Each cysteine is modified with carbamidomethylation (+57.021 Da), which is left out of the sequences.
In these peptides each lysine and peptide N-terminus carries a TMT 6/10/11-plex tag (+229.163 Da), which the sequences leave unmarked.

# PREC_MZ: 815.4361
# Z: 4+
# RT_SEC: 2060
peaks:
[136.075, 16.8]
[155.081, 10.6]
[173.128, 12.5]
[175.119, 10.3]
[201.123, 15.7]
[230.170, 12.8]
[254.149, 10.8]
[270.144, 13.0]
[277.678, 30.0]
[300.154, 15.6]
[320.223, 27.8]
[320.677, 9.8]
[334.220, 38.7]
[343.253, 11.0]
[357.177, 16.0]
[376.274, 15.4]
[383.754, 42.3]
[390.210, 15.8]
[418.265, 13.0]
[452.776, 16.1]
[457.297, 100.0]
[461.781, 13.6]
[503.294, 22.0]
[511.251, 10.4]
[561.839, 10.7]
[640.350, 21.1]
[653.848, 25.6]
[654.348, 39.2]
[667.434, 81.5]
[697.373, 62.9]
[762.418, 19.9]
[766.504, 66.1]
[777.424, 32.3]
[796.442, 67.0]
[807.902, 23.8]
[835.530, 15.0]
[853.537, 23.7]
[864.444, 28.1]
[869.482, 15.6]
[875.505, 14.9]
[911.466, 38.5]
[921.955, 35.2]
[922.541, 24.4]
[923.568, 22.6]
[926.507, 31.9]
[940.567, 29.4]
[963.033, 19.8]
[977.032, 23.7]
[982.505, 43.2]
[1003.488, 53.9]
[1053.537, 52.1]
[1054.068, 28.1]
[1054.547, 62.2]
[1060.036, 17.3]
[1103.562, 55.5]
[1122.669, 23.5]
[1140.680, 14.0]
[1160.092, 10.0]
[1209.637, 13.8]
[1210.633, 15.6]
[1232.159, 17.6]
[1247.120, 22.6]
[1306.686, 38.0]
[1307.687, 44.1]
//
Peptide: no peptide assigned

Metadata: The sample is from Arabidopsis thaliana. Recorded for this sample: material: seedling. Protein cleavage by trypsin. These are HCD spectra acquired on Q Exactive.